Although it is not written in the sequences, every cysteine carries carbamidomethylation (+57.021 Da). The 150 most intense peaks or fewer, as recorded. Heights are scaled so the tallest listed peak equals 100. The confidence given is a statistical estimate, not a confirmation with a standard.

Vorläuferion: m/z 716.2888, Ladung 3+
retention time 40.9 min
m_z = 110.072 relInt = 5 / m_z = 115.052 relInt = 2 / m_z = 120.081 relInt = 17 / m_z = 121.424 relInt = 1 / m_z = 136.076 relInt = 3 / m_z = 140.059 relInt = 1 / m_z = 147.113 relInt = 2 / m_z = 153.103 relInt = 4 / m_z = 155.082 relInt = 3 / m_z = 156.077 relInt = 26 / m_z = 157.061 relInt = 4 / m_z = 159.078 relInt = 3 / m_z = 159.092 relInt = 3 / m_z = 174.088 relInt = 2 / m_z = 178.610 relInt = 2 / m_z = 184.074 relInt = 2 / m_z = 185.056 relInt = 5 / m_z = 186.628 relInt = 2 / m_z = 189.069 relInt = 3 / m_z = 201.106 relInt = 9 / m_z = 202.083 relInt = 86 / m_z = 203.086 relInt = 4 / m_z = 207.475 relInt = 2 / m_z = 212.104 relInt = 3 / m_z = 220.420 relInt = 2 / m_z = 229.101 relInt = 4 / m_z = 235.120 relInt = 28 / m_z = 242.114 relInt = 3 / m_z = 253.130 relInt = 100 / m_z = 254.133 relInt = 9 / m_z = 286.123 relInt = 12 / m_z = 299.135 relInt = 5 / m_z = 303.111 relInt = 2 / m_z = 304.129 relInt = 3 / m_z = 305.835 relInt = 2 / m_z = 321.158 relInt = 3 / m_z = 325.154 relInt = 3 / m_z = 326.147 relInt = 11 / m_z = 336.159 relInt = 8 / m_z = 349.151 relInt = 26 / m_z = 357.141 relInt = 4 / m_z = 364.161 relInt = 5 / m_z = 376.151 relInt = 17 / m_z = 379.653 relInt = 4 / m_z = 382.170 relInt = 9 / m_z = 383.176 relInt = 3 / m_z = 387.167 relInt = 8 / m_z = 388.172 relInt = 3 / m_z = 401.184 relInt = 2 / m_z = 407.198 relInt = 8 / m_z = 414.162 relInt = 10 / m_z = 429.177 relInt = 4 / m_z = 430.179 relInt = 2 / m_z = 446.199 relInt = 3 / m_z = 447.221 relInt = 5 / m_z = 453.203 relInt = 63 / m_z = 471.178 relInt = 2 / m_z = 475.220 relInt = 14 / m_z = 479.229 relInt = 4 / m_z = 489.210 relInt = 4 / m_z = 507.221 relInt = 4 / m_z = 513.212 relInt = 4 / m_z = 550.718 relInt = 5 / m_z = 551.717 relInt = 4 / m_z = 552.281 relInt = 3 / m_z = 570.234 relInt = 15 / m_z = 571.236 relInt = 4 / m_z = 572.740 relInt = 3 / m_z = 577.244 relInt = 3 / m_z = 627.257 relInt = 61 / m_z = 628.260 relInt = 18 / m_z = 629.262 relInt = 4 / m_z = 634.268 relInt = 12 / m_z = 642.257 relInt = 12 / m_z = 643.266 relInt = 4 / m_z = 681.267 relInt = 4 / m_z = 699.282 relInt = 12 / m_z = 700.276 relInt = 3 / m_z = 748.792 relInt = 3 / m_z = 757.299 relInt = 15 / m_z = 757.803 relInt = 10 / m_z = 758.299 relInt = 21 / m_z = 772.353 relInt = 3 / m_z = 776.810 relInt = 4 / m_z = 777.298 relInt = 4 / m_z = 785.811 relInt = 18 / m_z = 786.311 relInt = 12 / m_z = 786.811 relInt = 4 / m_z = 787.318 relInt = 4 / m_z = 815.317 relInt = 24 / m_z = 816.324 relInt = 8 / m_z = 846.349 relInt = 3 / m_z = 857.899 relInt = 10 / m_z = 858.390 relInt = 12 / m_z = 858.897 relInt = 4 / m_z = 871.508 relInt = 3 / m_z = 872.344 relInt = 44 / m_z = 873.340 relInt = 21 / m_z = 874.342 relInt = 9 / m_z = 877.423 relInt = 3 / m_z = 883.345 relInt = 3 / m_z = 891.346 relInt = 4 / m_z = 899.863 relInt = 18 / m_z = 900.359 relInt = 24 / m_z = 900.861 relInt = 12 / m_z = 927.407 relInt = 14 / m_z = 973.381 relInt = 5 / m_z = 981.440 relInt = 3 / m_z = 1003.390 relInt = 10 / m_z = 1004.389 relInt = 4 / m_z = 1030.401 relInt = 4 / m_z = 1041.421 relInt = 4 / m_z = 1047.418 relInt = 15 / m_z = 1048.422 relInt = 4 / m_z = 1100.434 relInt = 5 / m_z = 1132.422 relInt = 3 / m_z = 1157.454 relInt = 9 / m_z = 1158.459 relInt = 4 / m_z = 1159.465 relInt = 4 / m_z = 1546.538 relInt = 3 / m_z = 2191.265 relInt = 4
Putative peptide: SNFPMGPGSDGPMGGMGGMEPH, 99%
Mods: none; Chemical formula: C88H131N25O30S4; Precursor mass error: +3.2 ppm; Share of listed intensity explained: 73%; From protein: Single-stranded DNA-binding protein 3 (SSBP3, Q9BWW4); Observed mass: 2145.845 Da; Residues whose order the peaks leave open: P7-D10
Annotated peaks:
156.077  y1
253.130  y2
382.170  y3
513.212  y4
570.234  y5
627.257  y6
758.299  y7
379.653  y7++
815.317  y8
872.344  y9
1003.390  y10
1100.434  y11
550.718  y11++
1157.454  y12
757.299  y16++
785.811  y17++
899.863  y19++
973.381  y20++
1030.401  y21++
202.083  b2
349.151  b3
446.199  b4
577.244  b5
634.268  b6
1047.418  b11
235.120  y2-H2O
364.161  y3-H2O
776.810  y17-H2O++
184.074  b2-H2O
185.056  b2-NH3
429.177  b4-NH3
174.088  a2
321.158  a3
115.052  internal-GG
155.082  internal-GP
189.069  internal-MG
201.106  internal-PM-CO
212.104  internal-GPG
229.101  internal-PM
242.114  internal-PGS
286.123  internal-PMG
299.135  internal-GPGS
303.111  internal-GGMG
357.141  internal-PGSD
383.176  internal-PMGP
414.162  internal-PGSDG
110.072  Imm-H
120.081  Imm-F
203.086  b2 isotope
254.133  y2 isotope
430.179  b4-NH3 isotope
571.236  y5 isotope
628.260  y6 isotope
629.262  y6 2nd isotope
757.803  y16++ isotope
786.311  y17++ isotope
786.811  y17++ 2nd isotope
787.318  y17++ 3rd isotope
816.324  y8 isotope
873.340  y9 isotope
874.342  y9 2nd isotope
900.359  y19++ isotope
900.861  y19++ 2nd isotope
1004.389  y10 isotope
1048.422  b11 isotope
1158.459  y12 isotope
1159.465  y12 2nd isotope

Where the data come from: The sample was sourced from Homo sapiens. Peptides were fragmented with HCD.